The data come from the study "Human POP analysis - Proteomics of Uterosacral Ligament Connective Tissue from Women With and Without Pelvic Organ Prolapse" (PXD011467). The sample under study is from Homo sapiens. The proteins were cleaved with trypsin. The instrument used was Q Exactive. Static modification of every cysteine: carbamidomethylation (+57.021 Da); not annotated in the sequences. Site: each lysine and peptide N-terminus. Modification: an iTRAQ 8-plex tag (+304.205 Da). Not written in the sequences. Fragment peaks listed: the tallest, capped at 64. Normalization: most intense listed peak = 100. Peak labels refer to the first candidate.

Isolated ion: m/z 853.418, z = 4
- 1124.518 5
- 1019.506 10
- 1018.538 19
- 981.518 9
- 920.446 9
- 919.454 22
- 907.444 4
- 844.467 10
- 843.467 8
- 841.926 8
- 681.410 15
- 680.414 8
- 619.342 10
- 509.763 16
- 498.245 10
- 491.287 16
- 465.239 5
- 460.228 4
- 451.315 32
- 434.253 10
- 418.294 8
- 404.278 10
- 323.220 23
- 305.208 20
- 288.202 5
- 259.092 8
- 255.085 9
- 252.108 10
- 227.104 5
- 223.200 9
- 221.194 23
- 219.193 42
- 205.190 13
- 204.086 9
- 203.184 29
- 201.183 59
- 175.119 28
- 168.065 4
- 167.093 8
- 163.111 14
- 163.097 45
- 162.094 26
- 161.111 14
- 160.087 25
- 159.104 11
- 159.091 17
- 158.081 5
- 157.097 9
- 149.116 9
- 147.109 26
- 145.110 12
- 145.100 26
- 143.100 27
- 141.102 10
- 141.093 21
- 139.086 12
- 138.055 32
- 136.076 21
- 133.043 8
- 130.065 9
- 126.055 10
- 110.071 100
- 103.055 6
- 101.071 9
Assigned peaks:
- y1, 451.315
- y3, 680.414
- y4, 843.467
- b1, 491.287
- b2, 619.342
- b5, 919.454
- b6, 1018.538
- Q immonium, 101.071
- H immonium, 110.071
- C(cam) immonium, 133.043
- Y immonium, 136.076
- W immonium, 159.091
- tag ion, 305.208
Leading candidate: WQEGNVFSCSVMHEALHNHYTQK
Chance of being right: 0.60
Next best: WQQGNVFSCSVMHEALHNHYTQ[Deamidated]K (0.15); something unlisted (0.25)
More than one peptide fits the precursor and some of the fragments.
Observed mass: 3409.643 Da